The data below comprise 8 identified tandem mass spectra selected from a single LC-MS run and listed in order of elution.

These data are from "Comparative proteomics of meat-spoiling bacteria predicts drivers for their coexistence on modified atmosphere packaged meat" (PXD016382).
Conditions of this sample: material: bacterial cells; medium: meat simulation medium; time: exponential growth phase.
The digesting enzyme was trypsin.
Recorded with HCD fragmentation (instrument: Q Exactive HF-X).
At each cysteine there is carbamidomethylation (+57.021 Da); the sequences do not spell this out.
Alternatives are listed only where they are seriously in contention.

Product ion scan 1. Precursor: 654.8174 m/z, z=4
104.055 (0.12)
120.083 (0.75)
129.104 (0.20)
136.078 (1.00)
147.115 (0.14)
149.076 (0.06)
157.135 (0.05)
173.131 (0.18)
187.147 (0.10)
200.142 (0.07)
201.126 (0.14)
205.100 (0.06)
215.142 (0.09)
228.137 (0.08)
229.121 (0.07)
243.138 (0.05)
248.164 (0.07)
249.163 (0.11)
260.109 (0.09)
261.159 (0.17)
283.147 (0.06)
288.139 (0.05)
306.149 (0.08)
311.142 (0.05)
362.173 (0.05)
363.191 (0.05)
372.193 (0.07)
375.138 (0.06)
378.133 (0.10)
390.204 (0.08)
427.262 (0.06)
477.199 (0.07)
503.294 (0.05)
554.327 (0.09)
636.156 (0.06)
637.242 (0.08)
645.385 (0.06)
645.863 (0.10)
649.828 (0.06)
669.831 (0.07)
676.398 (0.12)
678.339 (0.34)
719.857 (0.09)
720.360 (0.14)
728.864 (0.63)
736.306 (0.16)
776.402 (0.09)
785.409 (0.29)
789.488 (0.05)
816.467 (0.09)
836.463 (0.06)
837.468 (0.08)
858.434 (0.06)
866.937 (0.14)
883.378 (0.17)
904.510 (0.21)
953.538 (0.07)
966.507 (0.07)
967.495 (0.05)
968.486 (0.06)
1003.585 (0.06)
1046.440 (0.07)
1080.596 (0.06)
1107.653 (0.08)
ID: MQDFDVFYLTGTDEHGQKIENK at M+1
Assignment confidence: 0.99
Competing matches: none
Chemical formula: C115H171N29O39S
Observed mass: 2615.240 Da (M+1 peak)
Ions assigned: 104.055 immonium M; 120.083 immonium F; 129.104 y1-H2O; 136.078 immonium Y; 147.115 y1; 187.147 int LT-CO; 215.142 int LT; 243.138 int IE; 260.109 b2; 261.159 y2; 283.147 int FY-CO; 311.142 int FY; 362.173 int FDV; 372.193 y3-H2O; 375.138 b3; 378.133 int DFD; 390.204 y3; 503.294 y4; 637.242 b5; 649.828 y11²⁺; 669.831 y12-NH3²⁺; 678.339 y12²⁺; 719.857 y13-H2O²⁺; 720.360 y13-H2O²⁺ iso1; 728.864 y13²⁺; 736.306 b6; 776.402 y14-H2O²⁺; 785.409 y14²⁺; 816.467 y7; 866.937 y15²⁺; 883.378 b7; 1046.440 b8

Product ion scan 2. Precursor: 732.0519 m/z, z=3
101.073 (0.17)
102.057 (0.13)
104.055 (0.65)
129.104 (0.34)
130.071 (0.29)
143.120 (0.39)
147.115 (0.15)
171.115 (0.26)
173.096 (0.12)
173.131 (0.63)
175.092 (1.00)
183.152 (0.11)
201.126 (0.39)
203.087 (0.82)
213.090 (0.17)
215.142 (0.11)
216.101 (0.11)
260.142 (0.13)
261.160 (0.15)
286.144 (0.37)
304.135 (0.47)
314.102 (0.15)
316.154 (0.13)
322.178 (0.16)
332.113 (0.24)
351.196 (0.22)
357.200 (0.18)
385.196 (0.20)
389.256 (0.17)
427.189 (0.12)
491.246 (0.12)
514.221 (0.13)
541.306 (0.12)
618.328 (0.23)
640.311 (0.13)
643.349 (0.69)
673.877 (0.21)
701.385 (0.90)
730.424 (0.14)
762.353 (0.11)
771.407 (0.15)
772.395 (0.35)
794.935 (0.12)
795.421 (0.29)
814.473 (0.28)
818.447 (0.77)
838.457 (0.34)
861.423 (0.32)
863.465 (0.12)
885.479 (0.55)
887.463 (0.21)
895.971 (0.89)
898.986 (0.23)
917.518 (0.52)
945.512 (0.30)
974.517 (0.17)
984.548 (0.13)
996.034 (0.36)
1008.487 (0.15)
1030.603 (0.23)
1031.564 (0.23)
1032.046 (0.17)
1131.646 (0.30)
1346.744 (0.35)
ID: MATVDSEISQTLVSLNDKNK at M+1
Assignment confidence: 0.99
Competing matches: none
Chemical formula: C91H157N25O35S
Observed mass: 2193.134 Da (M+1 peak)
Ions assigned: 101.073 immonium Q; 102.057 immonium E; 104.055 immonium M; 129.104 y1-H2O; 147.115 y1; 173.096 int AT; 173.131 int TV-CO; 175.092 a2; 201.126 int TV; 203.087 b2; 215.142 int TL; 216.101 int SQ; 261.160 y2; 304.135 b3; 314.102 int DSE-H2O; 316.154 int TVD; 332.113 int DSE; 385.196 b4-H2O; 389.256 y3; 618.328 y5; 673.877 y12²⁺; 730.424 y13²⁺; 794.935 y14²⁺; 818.447 y7; 838.457 y15²⁺; 887.463 y16-NH3²⁺; 895.971 y16²⁺; 917.518 y8; 945.512 y17²⁺; 996.034 y18²⁺; 1030.603 y9; 1131.646 y10; 1346.744 y12

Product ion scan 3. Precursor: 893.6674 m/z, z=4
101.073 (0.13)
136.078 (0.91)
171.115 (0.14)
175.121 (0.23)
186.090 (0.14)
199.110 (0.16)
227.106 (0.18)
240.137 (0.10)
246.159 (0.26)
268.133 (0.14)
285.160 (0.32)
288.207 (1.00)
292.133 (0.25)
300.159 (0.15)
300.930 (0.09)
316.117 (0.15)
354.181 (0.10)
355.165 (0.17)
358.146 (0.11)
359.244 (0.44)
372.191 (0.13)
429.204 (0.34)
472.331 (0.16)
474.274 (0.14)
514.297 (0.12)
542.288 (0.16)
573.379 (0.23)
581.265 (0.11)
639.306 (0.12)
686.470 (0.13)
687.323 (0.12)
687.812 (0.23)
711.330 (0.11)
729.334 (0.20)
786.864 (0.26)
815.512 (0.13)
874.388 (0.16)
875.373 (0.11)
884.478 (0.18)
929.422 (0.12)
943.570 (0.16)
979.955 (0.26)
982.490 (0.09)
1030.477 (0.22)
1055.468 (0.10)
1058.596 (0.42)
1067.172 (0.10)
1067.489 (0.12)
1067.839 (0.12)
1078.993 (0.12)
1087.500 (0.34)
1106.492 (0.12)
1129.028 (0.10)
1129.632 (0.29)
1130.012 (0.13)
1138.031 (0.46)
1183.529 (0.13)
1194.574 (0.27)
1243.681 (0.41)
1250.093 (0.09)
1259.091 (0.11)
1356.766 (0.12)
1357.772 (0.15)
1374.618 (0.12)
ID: QGVSPEMYYQLTNTTEEDLHKQMEEDADIR at M+1
Assignment confidence: 0.90
Competing matches: QGVSPEMYYQ(+0.98)LTNTTEEDLHKQMEEDADIR [0.10]
A deamidated peptide is hard to tell from a heavier isotope of the unmodified one.
Chemical formula: C150H232N40O57S2
Observed mass: 3570.640 Da (M+1 peak)
Ions assigned for the first candidate: 101.073 a1; 136.078 immonium Y; 175.121 y1; 186.090 b2; 199.110 int PE-CO; 227.106 int PE; 268.133 b3-NH3; 285.160 b3; 288.207 y2; 292.133 int YQ; 300.159 int ADI; 316.117 int EDA; 354.181 b4-H2O; 355.165 b4-NH3; 358.146 int PEM; 372.191 b4; 474.274 y4; 581.265 b6-NH3; 687.323 y17³⁺; 729.334 b7; 874.388 b8-H2O; 875.373 b8-NH3; 929.422 y15²⁺; 979.955 y16²⁺; 1030.477 y17²⁺; 1055.468 b9; 1078.993 y18-NH3²⁺; 1087.500 y18²⁺; 1106.492 y9; 1129.028 y19-H2O²⁺; 1138.031 y19²⁺; 1183.529 b10; 1194.574 y20²⁺; 1250.093 y21-NH3²⁺

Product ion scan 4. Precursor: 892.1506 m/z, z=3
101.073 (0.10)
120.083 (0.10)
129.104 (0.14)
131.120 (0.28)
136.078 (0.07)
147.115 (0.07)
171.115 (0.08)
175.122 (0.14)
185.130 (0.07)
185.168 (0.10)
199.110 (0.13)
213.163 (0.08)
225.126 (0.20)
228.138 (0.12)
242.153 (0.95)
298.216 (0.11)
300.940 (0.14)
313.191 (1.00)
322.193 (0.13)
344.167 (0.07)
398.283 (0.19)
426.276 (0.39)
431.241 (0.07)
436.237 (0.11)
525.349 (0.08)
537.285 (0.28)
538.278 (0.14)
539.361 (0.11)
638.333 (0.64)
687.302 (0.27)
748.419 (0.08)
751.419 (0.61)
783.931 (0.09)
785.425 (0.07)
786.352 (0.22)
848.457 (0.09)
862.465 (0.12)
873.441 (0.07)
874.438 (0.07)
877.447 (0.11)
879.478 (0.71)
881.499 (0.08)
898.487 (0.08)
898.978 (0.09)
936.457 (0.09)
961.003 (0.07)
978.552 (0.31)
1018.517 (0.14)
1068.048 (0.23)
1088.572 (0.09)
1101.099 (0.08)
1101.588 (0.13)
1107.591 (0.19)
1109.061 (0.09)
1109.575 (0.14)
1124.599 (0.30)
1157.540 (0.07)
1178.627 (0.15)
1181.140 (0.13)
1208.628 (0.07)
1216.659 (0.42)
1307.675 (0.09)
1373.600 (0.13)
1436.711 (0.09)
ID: IQAIIVDQLDKEEAEVQLTTNFR at M+1
Assignment confidence: 0.99
Competing matches: none
Chemical formula: C117H193N31O40
Observed mass: 2673.430 Da (M+1 peak)
Ions assigned: 101.073 immonium Q; 120.083 immonium F; 175.122 y1; 185.130 int AI; 185.168 int IV-CO; 213.163 int IV; 225.126 b2-NH3; 228.138 int VQ; 242.153 b2; 298.216 int AII; 313.191 b3; 322.193 y2; 398.283 a4; 426.276 b4; 431.241 y7-H2O²⁺; 436.237 y3; 537.285 y4; 539.361 b5; 638.333 y5; 748.419 b13²⁺; 751.419 y6; 783.931 b14²⁺; 848.457 b15²⁺; 862.465 y7-NH3; 879.478 y7; 961.003 y16²⁺; 978.552 y8; 1018.517 y17²⁺; 1068.048 y18²⁺; 1107.591 y9; 1124.599 y19²⁺; 1178.627 y10; 1181.140 y20²⁺; 1216.659 y21²⁺; 1307.675 y11; 1436.711 y12

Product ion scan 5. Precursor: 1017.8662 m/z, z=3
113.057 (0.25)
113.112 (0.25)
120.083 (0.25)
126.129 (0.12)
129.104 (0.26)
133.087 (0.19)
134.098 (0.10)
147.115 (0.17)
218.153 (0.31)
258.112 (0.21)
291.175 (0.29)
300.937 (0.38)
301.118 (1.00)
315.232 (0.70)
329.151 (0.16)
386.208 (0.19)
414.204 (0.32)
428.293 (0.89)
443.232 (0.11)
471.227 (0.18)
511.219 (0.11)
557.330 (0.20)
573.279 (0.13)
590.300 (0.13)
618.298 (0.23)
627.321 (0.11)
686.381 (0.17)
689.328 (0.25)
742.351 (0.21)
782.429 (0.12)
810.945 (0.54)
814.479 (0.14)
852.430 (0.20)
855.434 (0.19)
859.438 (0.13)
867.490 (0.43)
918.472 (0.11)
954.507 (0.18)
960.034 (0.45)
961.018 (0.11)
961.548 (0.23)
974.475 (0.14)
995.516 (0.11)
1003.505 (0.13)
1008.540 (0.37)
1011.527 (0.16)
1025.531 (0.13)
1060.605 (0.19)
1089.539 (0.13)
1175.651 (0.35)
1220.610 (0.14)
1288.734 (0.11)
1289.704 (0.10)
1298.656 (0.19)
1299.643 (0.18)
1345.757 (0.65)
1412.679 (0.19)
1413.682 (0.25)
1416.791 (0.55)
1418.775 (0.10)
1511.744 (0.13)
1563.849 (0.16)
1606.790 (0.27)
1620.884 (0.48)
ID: QEAQAELVLKEDAIVNGDTAVIDFEGFK at M+2
Assignment confidence: 0.85
Competing matches: none
Chemical formula: C135H213N33O47
Observed mass: 3050.577 Da (M+2 peak)
Ions assigned: 120.083 immonium F; 129.104 y1-H2O; 147.115 y1; 258.112 b2; 329.151 b3; 511.219 b5-NH3; 627.321 y5; 742.351 y6; 810.945 b15-NH3²⁺; 852.430 b8-NH3; 855.434 y7; 954.507 y8; 1011.527 parent-NH3³⁺; 1025.531 y9; 1298.656 y12; 1412.679 y13; 1413.682 y13 iso1; 1511.744 y14; 1620.884 b15-NH3

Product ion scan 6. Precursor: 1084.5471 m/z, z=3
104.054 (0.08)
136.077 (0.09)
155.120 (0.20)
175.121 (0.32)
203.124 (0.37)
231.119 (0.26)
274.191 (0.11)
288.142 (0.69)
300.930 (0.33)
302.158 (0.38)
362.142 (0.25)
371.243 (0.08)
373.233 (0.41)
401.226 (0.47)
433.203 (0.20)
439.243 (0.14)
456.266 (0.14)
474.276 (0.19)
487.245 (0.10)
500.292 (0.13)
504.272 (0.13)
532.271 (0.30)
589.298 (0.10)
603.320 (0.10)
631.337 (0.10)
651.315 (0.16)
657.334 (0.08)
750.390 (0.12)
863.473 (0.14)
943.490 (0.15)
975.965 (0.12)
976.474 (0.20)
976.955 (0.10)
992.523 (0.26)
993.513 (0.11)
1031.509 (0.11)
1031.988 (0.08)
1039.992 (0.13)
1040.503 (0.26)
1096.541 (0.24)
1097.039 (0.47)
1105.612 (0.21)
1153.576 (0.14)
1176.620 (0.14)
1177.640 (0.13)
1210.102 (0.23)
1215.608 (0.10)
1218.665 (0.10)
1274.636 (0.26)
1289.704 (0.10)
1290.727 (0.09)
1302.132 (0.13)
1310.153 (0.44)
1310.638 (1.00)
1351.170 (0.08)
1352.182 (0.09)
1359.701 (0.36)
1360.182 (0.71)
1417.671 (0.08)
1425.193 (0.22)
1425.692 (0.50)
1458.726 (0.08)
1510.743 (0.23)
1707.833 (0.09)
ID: VMGLMVAENLIQSIEYENGTNPEKDEAVR at M+2
Assignment confidence: 0.90
Competing matches: none
Chemical formula: C138H225N37O49S2
Observed mass: 3250.619 Da (M+2 peak)
Ions assigned: 104.054 immonium M; 136.077 immonium Y; 175.121 y1; 203.124 a2; 231.119 b2; 274.191 y2; 288.142 b3; 302.158 int MGL; 373.233 a4; 401.226 b4; 456.266 y4-H2O; 474.276 y4; 504.272 a5; 532.271 b5; 589.298 y5; 631.337 b6; 943.490 y8; 975.965 y17²⁺; 976.474 y17²⁺ iso1; 1039.992 y18²⁺; 1040.503 y9-NH3; 1096.541 y19²⁺; 1097.039 y19²⁺ iso1; 1210.102 y21²⁺; 1215.608 y11; 1274.636 y22²⁺; 1310.153 y23²⁺; 1351.170 y24-NH3²⁺; 1359.701 y24²⁺; 1425.193 y25²⁺; 1425.692 y25²⁺ iso1

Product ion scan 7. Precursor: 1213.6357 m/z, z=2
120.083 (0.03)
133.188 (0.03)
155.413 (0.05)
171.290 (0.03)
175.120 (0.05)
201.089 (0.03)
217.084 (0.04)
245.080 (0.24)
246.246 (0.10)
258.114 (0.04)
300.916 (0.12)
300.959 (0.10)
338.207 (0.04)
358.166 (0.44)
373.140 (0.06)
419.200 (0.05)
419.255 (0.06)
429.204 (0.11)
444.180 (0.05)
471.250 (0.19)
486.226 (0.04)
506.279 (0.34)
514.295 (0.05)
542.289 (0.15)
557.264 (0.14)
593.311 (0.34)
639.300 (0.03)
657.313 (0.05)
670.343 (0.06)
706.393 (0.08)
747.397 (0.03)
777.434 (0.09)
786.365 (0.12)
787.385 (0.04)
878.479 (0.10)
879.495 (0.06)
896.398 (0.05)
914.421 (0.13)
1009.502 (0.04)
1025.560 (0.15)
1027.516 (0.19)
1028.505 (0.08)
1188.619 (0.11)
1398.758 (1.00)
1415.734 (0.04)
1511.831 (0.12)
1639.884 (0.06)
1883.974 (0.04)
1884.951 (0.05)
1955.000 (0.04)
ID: DEILADEQLPIYFTALSPSFR at M+1
Assignment confidence: 0.99
Competing matches: none
Chemical formula: C112H169N25O35
Observed mass: 2425.257 Da (M+1 peak)
Ions assigned: 120.083 immonium F; 175.120 y1; 217.084 a2; 245.080 b2; 358.166 b3; 373.140 int DEQ; 419.200 int SPSF; 429.204 int LADE; 444.180 int ADEQ; 471.250 b4; 486.226 int DEQL; 506.279 y4; 514.295 a5; 542.289 b5; 593.311 y5; 639.300 b6-H2O; 657.313 b6; 706.393 y6; 777.434 y7; 786.365 b7; 878.479 y8; 896.398 b8-H2O; 914.421 b8; 1009.502 b9-H2O; 1025.560 y9; 1027.516 b9; 1188.619 y10; 1398.758 y12; 1511.831 y13; 1639.884 y14; 1883.974 y16; 1955.000 y17

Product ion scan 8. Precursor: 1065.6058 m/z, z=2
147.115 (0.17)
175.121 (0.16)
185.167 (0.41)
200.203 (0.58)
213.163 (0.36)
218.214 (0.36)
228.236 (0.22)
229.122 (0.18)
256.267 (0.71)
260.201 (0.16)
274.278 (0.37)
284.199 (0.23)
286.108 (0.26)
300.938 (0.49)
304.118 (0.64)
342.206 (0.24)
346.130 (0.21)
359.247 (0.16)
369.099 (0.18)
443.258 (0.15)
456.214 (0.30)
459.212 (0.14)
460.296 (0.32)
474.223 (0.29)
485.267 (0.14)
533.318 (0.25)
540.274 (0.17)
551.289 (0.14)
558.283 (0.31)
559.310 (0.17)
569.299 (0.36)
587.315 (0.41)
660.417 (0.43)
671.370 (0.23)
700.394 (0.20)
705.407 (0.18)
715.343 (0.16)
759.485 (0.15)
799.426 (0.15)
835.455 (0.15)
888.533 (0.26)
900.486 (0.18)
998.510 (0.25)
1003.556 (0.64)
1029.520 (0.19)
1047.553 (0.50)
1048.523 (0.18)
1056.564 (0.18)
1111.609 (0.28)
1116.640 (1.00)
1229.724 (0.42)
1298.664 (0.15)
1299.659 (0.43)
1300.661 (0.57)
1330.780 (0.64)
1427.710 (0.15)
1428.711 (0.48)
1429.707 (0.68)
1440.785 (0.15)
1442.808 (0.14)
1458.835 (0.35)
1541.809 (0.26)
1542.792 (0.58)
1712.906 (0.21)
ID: LVETDLQTILDEVSLTLAR at M+1
Assignment confidence: 0.99
Competing matches: none
Chemical formula: C93H161N23O33
Observed mass: 2129.197 Da (M+1 peak)
Ions assigned: 175.121 y1; 185.167 a2; 213.163 b2; 342.206 b3; 346.130 int ETD; 359.247 y3; 443.258 b4; 459.212 int ETDL; 460.296 y4; 540.274 b5-H2O; 558.283 b5; 660.417 y6; 671.370 b6; 759.485 y7; 799.426 b7; 835.455 y15-NH3²⁺; 888.533 y8; 900.486 b8; 1003.556 y9; 1116.640 y10; 1229.724 y11; 1330.780 y12; 1458.835 y13